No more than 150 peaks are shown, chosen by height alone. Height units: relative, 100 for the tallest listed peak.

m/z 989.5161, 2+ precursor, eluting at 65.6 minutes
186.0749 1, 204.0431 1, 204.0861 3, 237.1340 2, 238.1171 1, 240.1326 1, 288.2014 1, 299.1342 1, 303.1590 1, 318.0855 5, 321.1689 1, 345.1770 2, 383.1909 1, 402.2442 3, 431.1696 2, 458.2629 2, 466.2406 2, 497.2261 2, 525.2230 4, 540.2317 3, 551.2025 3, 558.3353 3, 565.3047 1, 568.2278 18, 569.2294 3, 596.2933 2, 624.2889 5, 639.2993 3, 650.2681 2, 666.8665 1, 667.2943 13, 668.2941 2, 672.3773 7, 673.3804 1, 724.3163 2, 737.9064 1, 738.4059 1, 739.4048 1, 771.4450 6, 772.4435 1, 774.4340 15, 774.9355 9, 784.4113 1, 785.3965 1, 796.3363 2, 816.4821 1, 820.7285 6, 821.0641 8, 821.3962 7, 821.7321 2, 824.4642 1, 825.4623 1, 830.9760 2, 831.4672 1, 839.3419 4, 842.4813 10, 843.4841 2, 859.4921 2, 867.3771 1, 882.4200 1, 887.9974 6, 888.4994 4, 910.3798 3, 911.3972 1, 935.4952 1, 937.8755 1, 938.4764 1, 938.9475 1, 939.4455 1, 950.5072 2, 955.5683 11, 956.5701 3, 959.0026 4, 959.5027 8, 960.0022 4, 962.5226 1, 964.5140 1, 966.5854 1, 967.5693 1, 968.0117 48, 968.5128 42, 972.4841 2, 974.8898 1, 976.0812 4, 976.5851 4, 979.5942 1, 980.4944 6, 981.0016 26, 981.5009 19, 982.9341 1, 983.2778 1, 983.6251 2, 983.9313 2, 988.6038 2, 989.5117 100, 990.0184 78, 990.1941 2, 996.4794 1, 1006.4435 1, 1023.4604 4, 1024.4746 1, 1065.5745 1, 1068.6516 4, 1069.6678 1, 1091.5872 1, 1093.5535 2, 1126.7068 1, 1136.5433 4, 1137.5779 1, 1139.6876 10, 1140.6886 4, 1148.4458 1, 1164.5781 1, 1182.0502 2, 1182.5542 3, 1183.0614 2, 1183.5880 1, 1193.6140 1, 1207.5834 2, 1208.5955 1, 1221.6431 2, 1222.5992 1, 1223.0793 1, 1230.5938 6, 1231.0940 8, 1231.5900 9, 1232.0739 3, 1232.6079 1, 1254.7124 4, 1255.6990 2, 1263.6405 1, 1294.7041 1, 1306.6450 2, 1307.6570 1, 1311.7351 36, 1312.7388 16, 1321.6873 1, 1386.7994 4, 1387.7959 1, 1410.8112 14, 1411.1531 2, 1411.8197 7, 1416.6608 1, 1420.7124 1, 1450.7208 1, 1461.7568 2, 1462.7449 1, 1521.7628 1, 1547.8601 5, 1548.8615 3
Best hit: (carb)-C(cam)GGLHVGDAILAVNGVNLR
Confidence: firm
Modifications: carbamylation on the N-terminus and carbamidomethylation on C1; Molecular formula: C83H140N28O26S; Calculated monoisotopic mass: 1977.0214 Da; Precursor error: -1.9 ppm; Share of listed intensity explained: 62%; Protein match: Golgi-associated PDZ and coiled-coil motif-containing protein (GOPC, Q9HD26); Position in protein: 327-345; Taxon: Homo sapiens; Residues the ladder does not order: G15-V16, L18-R19
Fragment annotation:
prec++ 989.5117
prec++ 13C 990.0184
y13 1311.7351
prec-NH3++ 981.0016
prec-NH3++ 13C 981.5009
b5 568.2278
y13 13C 1312.7388
y15++ 774.4340
y14 1410.8112
b6 667.2943
y9 955.5683
y11 1139.6876
y8 842.4813
y15++ 13C 774.9355
y14 13C 1411.8197
y6 672.3773
y18++ 887.9974
y7 771.4450
y15 1547.8601
b3 318.0855
y10 1068.6516
b8 839.3419
y12 1254.7124
b11 1136.5433
b10 1023.4604
y18++ 13C 888.4994
y11 13C 1140.6886
y5 558.3353
y9 13C 956.5701
y3 402.2442
b5 13C 569.2294
b9 910.3798
a5 540.2317
y15 13C 1548.8615
a6 639.2993
b13 1306.6450
b4 431.1696
y8 13C 843.4841
b12 1207.5834
b6 13C 668.2941
y17++ 859.4921
internal-HV 237.1340
b7 724.3163
y16++ 830.9760
y6 13C 673.3804
b12 13C 1208.5955
b13 13C 1307.6570
y2 288.2014
y7 13C 772.4435
y13-NH3 1294.7041
b1 204.0431

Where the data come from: The biological material was derived from Homo sapiens. Experimental condition: strain: BT-474; material: cultured breast cancer cells; extract: full proteome, hydrophilic strong anion exchange fractionation; fraction: 4. The proteins had been digested by trypsin. Fragmentation was carried out by HCD.